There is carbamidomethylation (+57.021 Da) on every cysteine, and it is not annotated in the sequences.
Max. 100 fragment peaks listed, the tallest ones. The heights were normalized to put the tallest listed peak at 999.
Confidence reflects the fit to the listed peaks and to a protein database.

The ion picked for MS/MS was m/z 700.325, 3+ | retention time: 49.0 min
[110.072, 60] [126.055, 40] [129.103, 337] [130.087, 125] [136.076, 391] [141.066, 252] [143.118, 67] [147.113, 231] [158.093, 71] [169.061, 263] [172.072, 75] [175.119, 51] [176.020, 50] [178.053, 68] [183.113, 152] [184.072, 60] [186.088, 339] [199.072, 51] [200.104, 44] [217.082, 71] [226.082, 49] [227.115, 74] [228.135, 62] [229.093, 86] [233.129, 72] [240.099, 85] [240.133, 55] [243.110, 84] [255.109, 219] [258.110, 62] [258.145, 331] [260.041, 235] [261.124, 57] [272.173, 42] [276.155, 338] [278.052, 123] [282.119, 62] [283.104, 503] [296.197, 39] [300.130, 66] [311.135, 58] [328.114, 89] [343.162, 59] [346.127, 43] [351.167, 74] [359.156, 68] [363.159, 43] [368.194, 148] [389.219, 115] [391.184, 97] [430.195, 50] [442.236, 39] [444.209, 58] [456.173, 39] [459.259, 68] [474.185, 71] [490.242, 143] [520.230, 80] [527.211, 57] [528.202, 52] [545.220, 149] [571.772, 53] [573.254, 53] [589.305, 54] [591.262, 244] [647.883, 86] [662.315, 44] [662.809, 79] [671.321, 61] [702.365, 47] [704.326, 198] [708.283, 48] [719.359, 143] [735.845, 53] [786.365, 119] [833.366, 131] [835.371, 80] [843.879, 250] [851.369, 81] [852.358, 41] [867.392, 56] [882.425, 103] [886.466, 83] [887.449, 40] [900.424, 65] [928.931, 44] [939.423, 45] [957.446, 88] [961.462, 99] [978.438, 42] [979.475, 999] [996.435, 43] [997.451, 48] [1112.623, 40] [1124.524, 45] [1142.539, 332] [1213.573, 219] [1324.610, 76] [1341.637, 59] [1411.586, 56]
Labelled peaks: {"y(1)-H2O": 129.103, "y(1)-NH3": 130.087, "Imm-Y": 136.076, "y(1)": 147.113, "a(2)": 158.093, "b(2)-NH3": 169.061, "internal-NG": 172.072, "b(2)": 186.088, "internal-DT-H2O": 199.072, "internal-QA": 200.104, "internal-DT": 217.082, "b(3)-NH3": 226.082, "internal-GGI": 228.135, "internal-NGG": 229.093, "internal-YP-CO": 233.129, "internal-EQ-H2O": 240.099, "b(3)": 243.110, "internal-EQ": 258.110, "y(2)-H2O": 258.145, "internal-YP": 261.124, "y(2)": 276.155, "b(4)-H2O": 282.119, "b(4)-NH3": 283.104, "b(4)": 300.130, "internal-DTE-H2O": 328.114, "internal-GGID": 343.162, "internal-DTE": 346.127, "internal-TEQ": 359.156, "internal-PYK": 389.219, "y(3)": 391.184, "internal-TEQA": 430.195, "internal-KAED": 444.209, "internal-DTEQ": 474.185, "y(8)++": 490.242, "y(4)": 520.230, "y(9)++": 571.772, "y(5)-H2O": 573.254, "y(5)": 591.262, "y(11)-H2O++": 662.315, "y(11)-NH3++": 662.809, "y(11)++": 671.321, "internal-PYKAED": 704.326, "y(6)": 719.359, "y(12)++": 735.845, "y(13)++": 786.365, "y(14)-NH3++": 835.371, "y(14)++": 843.879, "y(7)": 882.425, "y(15)++": 900.424, "y(16)++": 928.931, "b(10)-H2O": 939.423, "y(8)-H2O": 961.462, "y(8)": 979.475, "y(9)-H2O": 1124.524, "y(9)": 1142.539, "y(10)": 1213.573, "y(11)-NH3": 1324.610, "y(11)": 1341.637}
Leading candidate: ANGGIDTEQAYPYKAEDEK 99%
Mods: none
Molecular formula: C90H135N23O35
Monoisotopic mass: 2097.9491 Da
Intensity explained: 71%
Backbone bonds with an ion: 17 of 18
Observed mass: 2097.953 Da

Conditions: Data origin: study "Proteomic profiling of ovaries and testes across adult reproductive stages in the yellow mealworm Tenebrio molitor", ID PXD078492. Sample organism: Tenebrio molitor. Conditions of this sample: material: ovary; time: 1 days post-eclosion. Proteins were digested with trypsin. Mass spectrometer Q Exactive HF, fragmentation HCD.